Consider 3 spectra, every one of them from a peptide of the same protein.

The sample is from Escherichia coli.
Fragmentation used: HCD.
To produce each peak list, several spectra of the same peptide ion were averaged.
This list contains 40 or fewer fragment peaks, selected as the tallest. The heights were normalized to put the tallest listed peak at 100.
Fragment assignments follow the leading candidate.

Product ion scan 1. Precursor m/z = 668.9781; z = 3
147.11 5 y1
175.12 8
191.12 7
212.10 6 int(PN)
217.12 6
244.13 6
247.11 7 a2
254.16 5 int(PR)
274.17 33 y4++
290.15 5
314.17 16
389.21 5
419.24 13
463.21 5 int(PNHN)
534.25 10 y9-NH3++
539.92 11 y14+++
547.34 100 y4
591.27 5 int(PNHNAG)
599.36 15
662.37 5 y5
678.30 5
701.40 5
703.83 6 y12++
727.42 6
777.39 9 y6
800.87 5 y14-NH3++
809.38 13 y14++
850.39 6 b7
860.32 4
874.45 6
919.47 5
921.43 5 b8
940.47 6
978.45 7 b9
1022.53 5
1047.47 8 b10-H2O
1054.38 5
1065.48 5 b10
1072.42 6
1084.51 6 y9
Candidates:
  Q(pyro)YLPNHNAGSYDDPRFK: secure, 99%

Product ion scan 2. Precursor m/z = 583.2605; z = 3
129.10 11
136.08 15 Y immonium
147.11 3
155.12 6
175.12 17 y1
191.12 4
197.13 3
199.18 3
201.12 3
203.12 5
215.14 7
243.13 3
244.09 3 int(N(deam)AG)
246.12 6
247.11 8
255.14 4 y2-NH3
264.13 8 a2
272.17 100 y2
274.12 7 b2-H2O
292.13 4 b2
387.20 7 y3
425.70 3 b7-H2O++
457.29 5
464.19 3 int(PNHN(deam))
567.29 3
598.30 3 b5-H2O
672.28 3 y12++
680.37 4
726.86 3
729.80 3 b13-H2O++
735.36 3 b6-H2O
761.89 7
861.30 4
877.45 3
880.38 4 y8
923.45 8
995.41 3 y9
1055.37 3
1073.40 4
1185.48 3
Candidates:
  QYLPNHN(deam)AGSYDDPR: secure, 98%

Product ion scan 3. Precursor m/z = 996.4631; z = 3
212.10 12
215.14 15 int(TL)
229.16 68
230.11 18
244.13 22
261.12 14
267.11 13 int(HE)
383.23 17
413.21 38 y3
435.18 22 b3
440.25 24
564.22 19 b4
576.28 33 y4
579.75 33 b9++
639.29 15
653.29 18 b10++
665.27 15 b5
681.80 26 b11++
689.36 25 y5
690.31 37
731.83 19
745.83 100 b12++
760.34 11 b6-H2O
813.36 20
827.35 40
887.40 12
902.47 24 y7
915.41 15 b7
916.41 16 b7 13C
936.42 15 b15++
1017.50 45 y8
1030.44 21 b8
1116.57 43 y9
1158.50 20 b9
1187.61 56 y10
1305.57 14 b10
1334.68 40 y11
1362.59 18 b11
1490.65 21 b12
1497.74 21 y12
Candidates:
  Q(pyro)WHETLHDQFGQYFAVDNVLYHEK: secure, 99%

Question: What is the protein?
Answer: Polyamine aminopropyltransferase (speE, P09158).

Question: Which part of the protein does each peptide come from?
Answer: QWHETLHDQFGQYFAVDNVLYHEK (6-29), QYLPNHNAGSYDDPR (119-133), QYLPNHNAGSYDDPRFK (119-135).

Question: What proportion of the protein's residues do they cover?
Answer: The coverage comes to 41 of 288 residues, or 14%.